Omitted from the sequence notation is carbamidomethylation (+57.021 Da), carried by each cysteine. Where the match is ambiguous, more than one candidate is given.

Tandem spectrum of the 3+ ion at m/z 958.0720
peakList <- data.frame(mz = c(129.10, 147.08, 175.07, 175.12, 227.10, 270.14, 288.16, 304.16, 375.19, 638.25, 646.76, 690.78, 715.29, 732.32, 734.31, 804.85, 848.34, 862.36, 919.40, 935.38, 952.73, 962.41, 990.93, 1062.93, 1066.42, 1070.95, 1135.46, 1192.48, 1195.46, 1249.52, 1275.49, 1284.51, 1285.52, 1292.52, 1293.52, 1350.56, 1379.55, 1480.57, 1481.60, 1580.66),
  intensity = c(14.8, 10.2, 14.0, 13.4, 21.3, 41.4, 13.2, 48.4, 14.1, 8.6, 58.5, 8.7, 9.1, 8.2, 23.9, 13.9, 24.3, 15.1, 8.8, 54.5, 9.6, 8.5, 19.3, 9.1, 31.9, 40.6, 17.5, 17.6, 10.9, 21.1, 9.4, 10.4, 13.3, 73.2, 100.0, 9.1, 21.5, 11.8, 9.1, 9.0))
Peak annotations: 175.12 [y1 +R] | 304.16 [y2 +E] | 734.31 [y6] | 848.34 [y7 +N] | 935.38 [y8 +S] | 1066.42 [y9 +M] | 1195.46 [y10 +E] | 1292.52 [y11 +P] | 646.76 [y11 2+] | 1379.55 [y12 +S] | 1480.57 [y13 +T] | 804.85 [y14 2+ +K] | 862.36 [y15 2+ +D] | 962.41 [y17 2+ +SL] | 990.93 [y18 2+ +G] | 1070.95 [y19 2+ +C] | 1135.46 [y20 2+ +E] | 1192.48 [y21 2+ +N] | 1249.52 [y22 2+ +N] | 175.07 [b2 +SS] | 288.16 [b3 +L] | 375.19 [b4 +S] | 732.32 [b7 +NNE] | 1580.66 [b15] | 1275.49 [y11-NH3] | 638.25 [y11-NH3 2+] | 1284.51 [y23-NH3 2+] | 270.14 [b3-H2O] | 715.29 [b7-NH3] | 147.08 [a2] | 227.10 [internal-PE] | 1293.52 [y11 isotope]
Rank 1: SSLSNNECGSLDKTSPEMSNSNNDER
ID confidence: 0.99
Modified residues: only the fixed ones; Elemental formula: C109H178N36O51S2; Calculated monoisotopic mass: 2871.1883 Da; Precursor mass error: +2.0 ppm; Explained intensity: 91%; Cleavages seen: 20 of 25; Species: Homo sapiens; Order taken from the database: S10-L11, S21-D24

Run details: The material is from Homo sapiens. Sample details: extract: whole proteome; method: triplex SILAC (light/medium/heavy), basic reversed-phase fractionation, Q Exactive; silac mix: light DMSO, medium lenalidomide 1 uM, heavy lenalidomide 10 uM; fraction: 08. Digestion of the proteins employed trypsin. These are HCD spectra.